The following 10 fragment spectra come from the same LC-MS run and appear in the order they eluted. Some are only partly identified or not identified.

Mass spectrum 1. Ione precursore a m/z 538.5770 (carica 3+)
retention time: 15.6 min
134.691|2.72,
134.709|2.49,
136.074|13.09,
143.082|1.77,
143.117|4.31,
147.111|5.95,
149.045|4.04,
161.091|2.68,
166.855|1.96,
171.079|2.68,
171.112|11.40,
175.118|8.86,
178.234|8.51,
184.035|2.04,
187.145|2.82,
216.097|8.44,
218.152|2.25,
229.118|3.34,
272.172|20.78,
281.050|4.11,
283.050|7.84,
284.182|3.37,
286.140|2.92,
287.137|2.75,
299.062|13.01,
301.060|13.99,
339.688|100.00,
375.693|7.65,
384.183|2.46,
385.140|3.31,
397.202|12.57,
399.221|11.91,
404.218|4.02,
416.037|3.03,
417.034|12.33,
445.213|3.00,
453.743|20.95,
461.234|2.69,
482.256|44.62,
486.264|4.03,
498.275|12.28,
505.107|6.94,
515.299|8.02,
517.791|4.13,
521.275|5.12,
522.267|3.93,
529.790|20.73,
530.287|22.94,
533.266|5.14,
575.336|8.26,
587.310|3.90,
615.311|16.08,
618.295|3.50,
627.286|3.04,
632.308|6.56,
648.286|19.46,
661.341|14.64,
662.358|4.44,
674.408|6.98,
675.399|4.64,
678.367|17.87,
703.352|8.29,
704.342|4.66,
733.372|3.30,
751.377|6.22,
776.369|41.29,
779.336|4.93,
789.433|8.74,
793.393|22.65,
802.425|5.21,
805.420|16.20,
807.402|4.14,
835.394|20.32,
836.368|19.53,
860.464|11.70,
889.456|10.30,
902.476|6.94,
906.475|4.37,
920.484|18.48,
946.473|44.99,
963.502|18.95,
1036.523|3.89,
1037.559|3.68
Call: TLRDEYGMDEDAAK
Probability correct: 90%
Modifications: none
Monoisotopic mass: 1612.7039 Da
Mass error: +3.3 ppm
Neutral mass: 1612.709 Da
Assignments: immonium Y (136.074); y1 (147.111); a2 (187.145); y2 (218.152); y4 (404.218); b4 (486.264); y5 (533.266); b5 (615.311); y6 (648.286); y7 (779.336); a7 (807.402); b7 (835.394)

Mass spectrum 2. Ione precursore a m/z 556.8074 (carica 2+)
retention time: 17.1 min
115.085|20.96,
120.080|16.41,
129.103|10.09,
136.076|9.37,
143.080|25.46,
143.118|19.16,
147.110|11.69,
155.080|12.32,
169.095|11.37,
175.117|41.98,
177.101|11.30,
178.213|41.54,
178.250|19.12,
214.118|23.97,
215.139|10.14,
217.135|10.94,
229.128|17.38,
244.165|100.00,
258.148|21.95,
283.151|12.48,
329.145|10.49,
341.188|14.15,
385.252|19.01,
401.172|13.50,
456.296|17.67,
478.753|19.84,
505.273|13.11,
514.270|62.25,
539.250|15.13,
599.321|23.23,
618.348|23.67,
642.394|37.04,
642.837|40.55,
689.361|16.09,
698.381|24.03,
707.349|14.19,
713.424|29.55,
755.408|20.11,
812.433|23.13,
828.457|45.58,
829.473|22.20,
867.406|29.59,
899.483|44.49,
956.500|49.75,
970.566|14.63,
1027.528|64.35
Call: AAAADASVAPLR
Probability correct: 98%
Modifications: none
Monoisotopic mass: 1111.5986 Da
Mass error: +1.5 ppm
Neutral mass: 1111.600 Da
Assignments: a2 (115.085); b2 (143.080); y1 (175.117); b3 (214.118); internal AAAD (329.145); y3 (385.252); y4 (456.296); y6 (642.394); y7 (713.424); y8 (828.457); y9 (899.483)

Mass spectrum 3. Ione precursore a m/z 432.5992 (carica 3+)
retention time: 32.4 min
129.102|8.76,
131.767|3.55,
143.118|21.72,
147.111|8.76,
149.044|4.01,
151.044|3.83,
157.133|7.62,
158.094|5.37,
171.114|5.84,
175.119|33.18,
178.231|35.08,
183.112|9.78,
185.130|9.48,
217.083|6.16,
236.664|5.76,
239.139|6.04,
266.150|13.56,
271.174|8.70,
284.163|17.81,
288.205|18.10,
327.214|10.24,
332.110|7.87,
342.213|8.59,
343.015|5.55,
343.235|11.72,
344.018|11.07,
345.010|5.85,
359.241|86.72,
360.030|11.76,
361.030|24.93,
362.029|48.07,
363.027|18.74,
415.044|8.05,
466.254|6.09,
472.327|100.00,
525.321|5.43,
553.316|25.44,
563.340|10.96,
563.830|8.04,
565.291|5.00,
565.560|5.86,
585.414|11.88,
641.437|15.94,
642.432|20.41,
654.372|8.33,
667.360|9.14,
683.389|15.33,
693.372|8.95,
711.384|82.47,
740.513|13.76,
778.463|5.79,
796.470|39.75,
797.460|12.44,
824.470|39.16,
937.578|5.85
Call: LGPKEWLLLAR
Probability correct: 70%
Neutral mass: 1294.776 Da
Assignments: a2 (143.118); internal LA-CO (157.133); y1-NH3 (158.094); b2 (171.114); y1 (175.119); internal LA (185.130); y4 2+ (236.664); y3-NH3 (342.213); y3 (359.241); y4 (472.327); y9 2+ (563.340); y5 (585.414); a6 (683.389); b6-H2O (693.372); b6 (711.384); a7 (796.470); b7 (824.470)

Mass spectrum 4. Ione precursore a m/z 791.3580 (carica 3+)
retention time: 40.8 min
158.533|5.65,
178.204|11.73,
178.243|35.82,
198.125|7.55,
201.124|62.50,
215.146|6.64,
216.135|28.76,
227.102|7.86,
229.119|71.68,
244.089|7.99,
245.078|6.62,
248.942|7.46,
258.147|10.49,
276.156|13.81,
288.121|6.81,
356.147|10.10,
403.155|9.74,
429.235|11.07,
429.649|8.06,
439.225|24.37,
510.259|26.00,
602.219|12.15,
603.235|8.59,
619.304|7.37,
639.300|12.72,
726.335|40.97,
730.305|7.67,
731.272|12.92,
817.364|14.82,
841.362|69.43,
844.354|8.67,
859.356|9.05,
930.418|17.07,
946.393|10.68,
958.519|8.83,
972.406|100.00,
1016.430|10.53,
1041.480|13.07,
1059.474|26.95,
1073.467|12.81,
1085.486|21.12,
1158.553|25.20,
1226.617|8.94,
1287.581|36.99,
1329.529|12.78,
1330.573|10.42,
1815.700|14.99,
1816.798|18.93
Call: VELSKPEEMDELMDSEAYEK
Probability correct: 99%
Modifications: none
Monoisotopic mass: 2371.0447 Da
Mass error: +3.1 ppm
Neutral mass: 2371.052 Da
Assignments: internal SK-H2O (198.125); a2 (201.124); internal SK (216.135); internal PE (227.102); b2 (229.119); internal DE (245.078); y2-H2O (258.147); y2 (276.156); internal SEA (288.121); internal PEE (356.147); b4 (429.235); y3 (439.225); y4 (510.259); internal PEEMD (602.219); y5 (639.300); y6 (726.335); y7 (841.362); y8 (972.406); y9 (1085.486); b10 (1158.553); b11 (1287.581)

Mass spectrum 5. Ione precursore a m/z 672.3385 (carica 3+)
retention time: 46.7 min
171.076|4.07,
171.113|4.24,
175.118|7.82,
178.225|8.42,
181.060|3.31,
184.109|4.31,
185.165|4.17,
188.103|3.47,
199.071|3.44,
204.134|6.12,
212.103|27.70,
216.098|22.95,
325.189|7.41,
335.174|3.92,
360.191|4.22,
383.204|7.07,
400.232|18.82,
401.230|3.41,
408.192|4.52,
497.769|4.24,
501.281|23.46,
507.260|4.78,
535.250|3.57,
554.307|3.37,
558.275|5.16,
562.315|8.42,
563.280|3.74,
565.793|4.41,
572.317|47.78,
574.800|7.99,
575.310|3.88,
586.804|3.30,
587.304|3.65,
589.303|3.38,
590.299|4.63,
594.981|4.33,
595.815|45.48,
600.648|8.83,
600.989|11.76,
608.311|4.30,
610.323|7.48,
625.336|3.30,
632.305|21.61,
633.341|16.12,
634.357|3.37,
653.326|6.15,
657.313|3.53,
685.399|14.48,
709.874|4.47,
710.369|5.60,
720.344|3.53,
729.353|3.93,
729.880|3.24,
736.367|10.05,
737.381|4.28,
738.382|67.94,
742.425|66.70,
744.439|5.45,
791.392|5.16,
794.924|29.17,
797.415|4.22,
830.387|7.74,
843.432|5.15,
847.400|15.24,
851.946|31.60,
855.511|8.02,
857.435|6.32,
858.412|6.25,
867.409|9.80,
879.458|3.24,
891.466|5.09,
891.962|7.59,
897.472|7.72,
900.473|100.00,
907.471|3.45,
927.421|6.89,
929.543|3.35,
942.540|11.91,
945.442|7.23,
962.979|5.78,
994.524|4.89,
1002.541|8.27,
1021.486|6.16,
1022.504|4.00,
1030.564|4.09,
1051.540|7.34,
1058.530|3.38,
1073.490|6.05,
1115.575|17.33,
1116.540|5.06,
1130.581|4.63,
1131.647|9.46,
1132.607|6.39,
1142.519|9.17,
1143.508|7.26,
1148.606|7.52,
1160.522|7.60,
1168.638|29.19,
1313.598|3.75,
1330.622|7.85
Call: FPYVTQMPGPTYASSAIGK
Probability correct: 90%
Modifications: none
Monoisotopic mass: 2013.9870 Da
Mass error: +3.3 ppm
Neutral mass: 2013.994 Da
Assignments: y2 (204.134); b3 (408.192); y10 2+ (497.769); b4 (507.260); y6 (562.315); y12-H2O 2+ (565.793); y12 2+ (574.800); b5-H2O (590.299); b5 (608.311); b6 (736.367); b7 (867.409); y9-H2O (879.458); y9 (897.472); y10 (994.524); b9 (1021.486); y11 (1051.540); y12-H2O (1130.581); y12 (1148.606)

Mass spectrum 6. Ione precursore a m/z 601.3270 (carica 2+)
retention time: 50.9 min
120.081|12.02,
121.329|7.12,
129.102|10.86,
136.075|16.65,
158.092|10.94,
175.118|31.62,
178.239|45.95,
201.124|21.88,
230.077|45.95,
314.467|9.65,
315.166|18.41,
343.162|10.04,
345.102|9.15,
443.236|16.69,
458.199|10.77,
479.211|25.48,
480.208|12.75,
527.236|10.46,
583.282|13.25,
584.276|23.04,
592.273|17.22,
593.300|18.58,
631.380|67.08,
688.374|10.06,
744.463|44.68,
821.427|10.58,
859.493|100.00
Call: GGDLDITELIR
Probability correct: 95%
Modifications: none
Monoisotopic mass: 1200.6350 Da
Mass error: +3.7 ppm
Neutral mass: 1200.639 Da
Assignments: y1-NH3 (158.092); y1 (175.118); b3 (230.077); a4 (315.166); b4 (343.162); y5 (631.380); y6 (744.463); y7 (859.493)

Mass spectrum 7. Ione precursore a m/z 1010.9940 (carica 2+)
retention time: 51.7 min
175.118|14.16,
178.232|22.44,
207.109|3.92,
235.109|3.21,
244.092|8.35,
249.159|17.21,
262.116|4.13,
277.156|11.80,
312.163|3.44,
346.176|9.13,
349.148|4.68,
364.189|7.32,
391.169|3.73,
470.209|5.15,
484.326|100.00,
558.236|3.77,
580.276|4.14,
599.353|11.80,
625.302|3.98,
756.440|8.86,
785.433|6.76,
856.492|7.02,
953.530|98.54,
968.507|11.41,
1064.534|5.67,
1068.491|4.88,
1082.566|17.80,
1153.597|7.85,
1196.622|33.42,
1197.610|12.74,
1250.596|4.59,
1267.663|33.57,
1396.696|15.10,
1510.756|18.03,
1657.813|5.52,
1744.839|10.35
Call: IYSFNEANEPAWDPVLR
Probability correct: 99%
Modifications: none
Monoisotopic mass: 2019.9690 Da
Mass error: +2.2 ppm
Neutral mass: 2019.973 Da
Assignments: y1 (175.118); internal SF (235.109); a2 (249.159); b2 (277.156); b3-H2O (346.176); b3 (364.189); internal PAWD (470.209); y4 (484.326); y5 (599.353); b5 (625.302); y6 (785.433); y8 (953.530); y9 (1082.566); y10 (1196.622); y11 (1267.663); y12 (1396.696); y13 (1510.756); y14 (1657.813); y15 (1744.839)

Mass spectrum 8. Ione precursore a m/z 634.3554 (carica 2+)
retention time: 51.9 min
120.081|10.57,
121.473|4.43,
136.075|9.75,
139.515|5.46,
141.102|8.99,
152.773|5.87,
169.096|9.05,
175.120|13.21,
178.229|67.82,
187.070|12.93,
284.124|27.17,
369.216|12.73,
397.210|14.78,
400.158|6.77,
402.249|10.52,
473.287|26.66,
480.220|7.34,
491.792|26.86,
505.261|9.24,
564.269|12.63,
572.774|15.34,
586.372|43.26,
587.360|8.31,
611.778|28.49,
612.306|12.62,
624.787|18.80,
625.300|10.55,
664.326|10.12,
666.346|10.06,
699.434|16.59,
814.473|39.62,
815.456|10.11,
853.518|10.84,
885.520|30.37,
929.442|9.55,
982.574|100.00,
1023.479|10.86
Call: ADVPADILAAVGR
Probability correct: 99%
Modifications: none
Monoisotopic mass: 1266.6932 Da
Mass error: +2.4 ppm
Neutral mass: 1266.696 Da
Assignments: internal PA-CO (141.102); internal PA (169.096); y1 (175.120); b2 (187.070); internal PAD (284.124); internal PADI (397.210); y4 (402.249); y5 (473.287); y10 2+ (491.792); y6 (586.372); y9 (885.520); y10 (982.574)

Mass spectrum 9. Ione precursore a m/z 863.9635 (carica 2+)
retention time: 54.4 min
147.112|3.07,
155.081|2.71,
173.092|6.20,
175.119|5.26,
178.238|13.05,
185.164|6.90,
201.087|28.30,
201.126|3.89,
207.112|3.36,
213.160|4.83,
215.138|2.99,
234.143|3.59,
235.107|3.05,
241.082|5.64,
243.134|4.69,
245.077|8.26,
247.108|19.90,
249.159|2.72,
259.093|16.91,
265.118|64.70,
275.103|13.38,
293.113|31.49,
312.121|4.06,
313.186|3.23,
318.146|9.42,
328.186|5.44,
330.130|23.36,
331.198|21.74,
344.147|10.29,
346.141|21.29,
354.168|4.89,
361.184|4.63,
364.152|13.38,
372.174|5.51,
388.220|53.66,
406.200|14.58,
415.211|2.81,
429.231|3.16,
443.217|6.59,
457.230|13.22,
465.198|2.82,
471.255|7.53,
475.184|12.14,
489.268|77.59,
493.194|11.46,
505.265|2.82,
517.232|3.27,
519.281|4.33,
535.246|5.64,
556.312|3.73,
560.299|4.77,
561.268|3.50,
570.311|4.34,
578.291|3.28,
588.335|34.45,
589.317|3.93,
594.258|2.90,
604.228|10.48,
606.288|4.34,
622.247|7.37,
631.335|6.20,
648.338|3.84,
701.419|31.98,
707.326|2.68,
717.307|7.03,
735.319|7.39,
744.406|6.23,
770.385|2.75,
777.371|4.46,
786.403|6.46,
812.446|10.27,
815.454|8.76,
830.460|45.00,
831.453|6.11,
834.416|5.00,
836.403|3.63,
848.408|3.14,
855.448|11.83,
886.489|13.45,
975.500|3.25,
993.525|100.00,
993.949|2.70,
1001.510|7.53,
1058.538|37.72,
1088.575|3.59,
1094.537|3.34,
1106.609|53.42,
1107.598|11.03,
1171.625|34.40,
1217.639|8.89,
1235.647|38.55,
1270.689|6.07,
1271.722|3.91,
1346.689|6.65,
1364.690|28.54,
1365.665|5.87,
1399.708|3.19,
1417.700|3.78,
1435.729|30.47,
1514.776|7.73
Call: LVDEVLGDAALAAQWR
Probability correct: 90%
Modifications: none
Monoisotopic mass: 1725.9050 Da
Mass error: +4.3 ppm
Neutral mass: 1725.912 Da
Assignments: y1 (175.119); a2 (185.164); b2 (213.160); b3 (328.186); b4 (457.230); y4 (560.299); y5 (631.335); y6 (744.406); y7 (815.454); prec-NH3 2+ (855.448); y8 (886.489); y9 (1001.510); y10 (1058.538); y11 (1171.625); y12 (1270.689); y14 (1514.776)

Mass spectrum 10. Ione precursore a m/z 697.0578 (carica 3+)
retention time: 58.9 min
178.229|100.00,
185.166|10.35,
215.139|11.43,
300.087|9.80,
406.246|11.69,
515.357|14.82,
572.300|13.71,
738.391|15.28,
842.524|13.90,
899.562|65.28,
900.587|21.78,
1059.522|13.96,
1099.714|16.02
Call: VLGTSNPSYASIGDVIIGVVK
Probability correct: 60%
Neutral mass: 2088.152 Da
Assignments: a2 (185.166); y5 (515.357); b6 (572.300); b8-H2O (738.391); y8 (842.524); y9 (899.562); b11-H2O (1059.522)

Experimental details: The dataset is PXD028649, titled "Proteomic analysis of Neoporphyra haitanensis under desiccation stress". Origin (species): Pyropia haitanensis. Conditions of this sample: material: thalli; treatment: hydrated (control). Protein digestion was performed with trypsin. Which instrument and fragmentation? Orbitrap Fusion Lumos and HCD.